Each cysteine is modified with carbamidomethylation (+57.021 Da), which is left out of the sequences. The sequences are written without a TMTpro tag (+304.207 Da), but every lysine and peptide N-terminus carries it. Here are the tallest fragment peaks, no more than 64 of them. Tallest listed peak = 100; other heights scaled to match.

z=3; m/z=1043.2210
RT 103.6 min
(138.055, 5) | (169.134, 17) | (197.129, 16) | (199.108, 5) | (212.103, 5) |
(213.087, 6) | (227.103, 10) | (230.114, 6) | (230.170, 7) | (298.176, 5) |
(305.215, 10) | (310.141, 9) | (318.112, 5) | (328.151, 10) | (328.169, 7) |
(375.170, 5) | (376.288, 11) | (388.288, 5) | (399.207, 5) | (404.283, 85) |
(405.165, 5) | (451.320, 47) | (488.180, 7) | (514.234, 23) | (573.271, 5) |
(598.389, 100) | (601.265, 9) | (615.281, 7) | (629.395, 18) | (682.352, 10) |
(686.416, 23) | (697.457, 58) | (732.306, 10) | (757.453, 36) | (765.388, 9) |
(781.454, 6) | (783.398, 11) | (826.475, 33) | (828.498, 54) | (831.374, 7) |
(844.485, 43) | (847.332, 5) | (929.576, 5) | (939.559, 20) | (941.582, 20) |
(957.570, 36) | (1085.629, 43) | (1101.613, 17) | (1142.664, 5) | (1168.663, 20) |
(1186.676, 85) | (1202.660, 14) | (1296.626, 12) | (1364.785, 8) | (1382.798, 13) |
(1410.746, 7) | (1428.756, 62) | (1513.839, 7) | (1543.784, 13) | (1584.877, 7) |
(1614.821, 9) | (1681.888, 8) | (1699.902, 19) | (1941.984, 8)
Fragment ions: 451.320 y1 +K, 598.389 y2 +F, 697.457 y3 +V, 828.498 y4 +M, 941.582 y5 +L, 1101.613 y6 +C, 1202.660 y7 +T, 1428.756 y9 +PE, 1543.784 y10 +D, 1614.821 y11 +A, 1941.984 y14 +PVM, 404.283 b1 +V, 629.395 b3 +PQ, 686.416 b4 +G, 757.453 b5 +A, 844.485 b6 +S, 957.570 b7 +L, 1085.629 b8 +Q, 1186.676 b9 +T, 1382.798 b11 +PV, 1513.839 b12 +M, 1584.877 b13 +A, 1699.902 b14 +D, 1410.746 y9-H2O, 826.475 b6-H2O, 939.559 b7-H2O, 1168.663 b9-H2O, 1364.785 b11-H2O, 1681.888 b14-H2O, 376.288 a1, 929.576 a7, 169.134 int PV-CO, 197.129 int PV, 199.108 int TP, 212.103 int QT-H2O, 213.087 int DP, 227.103 int PE, 230.114 int QT, 298.176 int TPV, 310.141 int PET-H2O, 318.112 int MAD, 328.151 int PET, 328.169 int PVM, 375.170 int TCL, 399.207 int PVMA, 405.165 int CLM, 488.180 int PETC, 514.234 int PVMAD, 601.265 int PETCL, 732.306 int PETCLM, 305.215 intact tag
Best hit: VPQGASLQTPVMADPETCLMVFK, 99%
Molecular formula: C126[13C]14H229N29[15N]4O40S3
Error: -0.0 ppm
Intensity explained: 92%
Bonds covered: 19 of 22
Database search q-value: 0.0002
Source protein: FHF complex subunit HOOK-interacting protein 1B (Fhip1b, Q66H54)
Residues: 19-41
Taxon: Rattus norvegicus
Measured neutral mass: 3126.641 Da

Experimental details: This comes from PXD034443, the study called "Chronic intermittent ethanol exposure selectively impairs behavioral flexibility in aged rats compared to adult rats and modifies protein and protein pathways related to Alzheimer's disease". Origin (species): Rattus norvegicus. The sample: material: hippocampus; time: young adult (8 weeks old at start); tmt mix: ethanol gavage and water gavage rats; fraction: 7. The sample was digested using trypsin. Spectra from Q Exactive HF.